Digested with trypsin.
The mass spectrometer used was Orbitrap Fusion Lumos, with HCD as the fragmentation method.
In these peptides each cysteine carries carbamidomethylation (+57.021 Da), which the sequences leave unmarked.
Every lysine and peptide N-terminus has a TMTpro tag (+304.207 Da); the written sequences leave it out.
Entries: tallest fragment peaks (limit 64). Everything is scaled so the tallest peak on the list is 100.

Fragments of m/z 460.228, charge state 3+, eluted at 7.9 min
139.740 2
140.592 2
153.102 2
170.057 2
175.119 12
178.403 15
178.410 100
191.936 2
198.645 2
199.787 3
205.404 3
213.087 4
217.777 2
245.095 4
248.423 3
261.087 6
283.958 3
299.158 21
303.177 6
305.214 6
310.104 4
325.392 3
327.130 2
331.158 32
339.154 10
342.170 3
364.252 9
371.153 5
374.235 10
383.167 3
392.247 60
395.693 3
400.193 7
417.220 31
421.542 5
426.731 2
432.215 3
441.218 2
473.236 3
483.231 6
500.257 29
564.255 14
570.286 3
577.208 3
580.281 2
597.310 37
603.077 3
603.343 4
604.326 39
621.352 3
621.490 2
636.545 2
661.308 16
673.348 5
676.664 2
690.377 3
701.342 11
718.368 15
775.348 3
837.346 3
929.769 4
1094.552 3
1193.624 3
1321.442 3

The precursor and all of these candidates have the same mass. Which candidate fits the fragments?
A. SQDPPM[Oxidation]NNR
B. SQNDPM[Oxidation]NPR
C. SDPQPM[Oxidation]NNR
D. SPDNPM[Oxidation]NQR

Selected: D, SPDNPM[Oxidation]NQR. A count of matched b and y ions gives 2 for A, 2 for B, 4 for C and 10 for D.

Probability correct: 0.99
Peak annotations: b1+ 392.247, b3+ 604.326, y5-CH4SO+ 597.310, y5++ 331.158, y3+ 417.220, y4-CH4SO+ 500.257, y5-CH4SO++ 299.158, y5+ 661.308, b4+ 718.368, y4+ 564.255, y1+ 175.119, b4-NH3+ 701.342, a1+ 364.252, y3-NH3+ 400.193, tag ion 305.214, y2+ 303.177, internal PD 213.087, internal PM[Oxidation] 245.095, a4+ 690.377, y6+ 775.348, internal PDN 327.130